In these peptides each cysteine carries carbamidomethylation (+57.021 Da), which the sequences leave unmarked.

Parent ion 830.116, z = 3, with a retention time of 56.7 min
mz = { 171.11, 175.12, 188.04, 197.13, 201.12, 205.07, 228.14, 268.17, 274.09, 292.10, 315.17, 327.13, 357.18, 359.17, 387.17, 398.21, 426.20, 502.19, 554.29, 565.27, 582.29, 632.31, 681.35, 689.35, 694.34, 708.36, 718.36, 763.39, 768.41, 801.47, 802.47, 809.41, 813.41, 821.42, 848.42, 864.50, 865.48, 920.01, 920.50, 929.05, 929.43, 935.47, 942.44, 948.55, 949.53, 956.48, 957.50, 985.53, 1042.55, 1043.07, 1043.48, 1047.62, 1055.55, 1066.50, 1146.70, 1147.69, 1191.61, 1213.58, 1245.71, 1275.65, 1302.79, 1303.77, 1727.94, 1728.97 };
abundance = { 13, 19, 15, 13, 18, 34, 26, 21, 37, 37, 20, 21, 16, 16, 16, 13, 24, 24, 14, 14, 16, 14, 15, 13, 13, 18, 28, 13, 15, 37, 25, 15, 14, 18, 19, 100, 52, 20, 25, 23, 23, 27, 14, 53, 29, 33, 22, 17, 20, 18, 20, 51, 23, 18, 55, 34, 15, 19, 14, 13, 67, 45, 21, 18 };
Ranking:
1. GM(ox)SLNLEPDNVGVVVFGNDK(me)LIK, 0.60
2. GM(ox)SLNLEPDNVGVVVFGND(me)KLIK, 0.15
3. GM(ox)SLNLEPDNVGVVVFGNDKLIK(me), 0.05
The fragments leave the site open.
Protein match: ATP synthase F(1) complex subunit alpha, mitochondrial (ATP5F1A, P25705)
Position in protein: 104-126
Precursor neutral mass: 2487.326 Da
Matched peaks for the first candidate: 864.50 -> y16^2 | 1302.79 -> y12 | 1146.70 -> y10 | 948.55 -> y8 | 1047.62 -> y9 | 274.09 -> b3-18 | 801.47 -> y7 | 292.10 -> b3 | 205.07 -> b2 | 920.50 -> y17-17^2 | 426.20 -> internal-PDNV | 502.19 -> b5-17 | 1727.94 -> y16 | 327.13 -> internal-PDN | 315.17 -> internal-SLN | 920.01 -> y17-18^2 | 1042.55 -> y19^2 | 985.53 -> y18^2 | 357.18 -> internal-NLE | 387.17 -> b4-18 | 582.29 -> internal-PDNVGV | 632.31 -> b6

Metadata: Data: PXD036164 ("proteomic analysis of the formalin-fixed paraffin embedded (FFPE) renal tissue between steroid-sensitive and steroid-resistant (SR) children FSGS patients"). Organism(s): Homo sapiens. Conditions of this sample: material: kidney biopsy, formalin-fixed paraffin-embedded; clinical group: focal segmental glomerulosclerosis (children). The digestion used trypsin. The fragmentation method was HCD, and the measurements were made on Q Exactive HF.